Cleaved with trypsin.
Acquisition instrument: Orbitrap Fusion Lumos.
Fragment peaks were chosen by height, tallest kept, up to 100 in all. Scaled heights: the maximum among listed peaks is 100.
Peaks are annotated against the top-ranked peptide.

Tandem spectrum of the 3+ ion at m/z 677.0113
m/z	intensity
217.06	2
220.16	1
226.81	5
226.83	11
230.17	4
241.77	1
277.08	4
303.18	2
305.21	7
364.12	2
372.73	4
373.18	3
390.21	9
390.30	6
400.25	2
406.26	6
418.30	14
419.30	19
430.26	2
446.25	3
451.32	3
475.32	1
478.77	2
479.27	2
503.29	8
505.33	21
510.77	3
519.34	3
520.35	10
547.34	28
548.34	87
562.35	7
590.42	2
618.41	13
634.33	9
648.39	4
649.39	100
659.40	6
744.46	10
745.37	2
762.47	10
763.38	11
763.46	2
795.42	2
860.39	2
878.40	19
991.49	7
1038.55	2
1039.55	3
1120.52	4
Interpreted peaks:
303.18 y2 +QR
390.21 y3 +S
503.29 y4 +L
634.33 y5 +M
763.38 y6 +E
878.40 y7 +D
991.49 y8 +L
1120.52 y9 +E
406.26 b1 +(tmtpro)-T
505.33 b2 +V
618.41 b3 +L
762.47 b5 +GS
1038.55 b7 +M(ox)E
373.18 y3-NH3
745.37 y6-H2O
860.39 y7-H2O
744.46 b5-H2O
590.42 a3
364.12 internal SM(ox)E
305.21 cleaved tag
1039.55 b7 iso1
Peptide: (tmtpro)-TVLGSM(ox)ELDEMLSQR
How sure: 99%
Elemental formula: C78[13C]7H146N20[15N]2O30S2
Monoisotopic mass: 2028.0192 Da
Share of listed intensity explained: 31%
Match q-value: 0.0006
Observed mass: 2028.012 Da
Order taken from the database: G4-S5, Q14-R15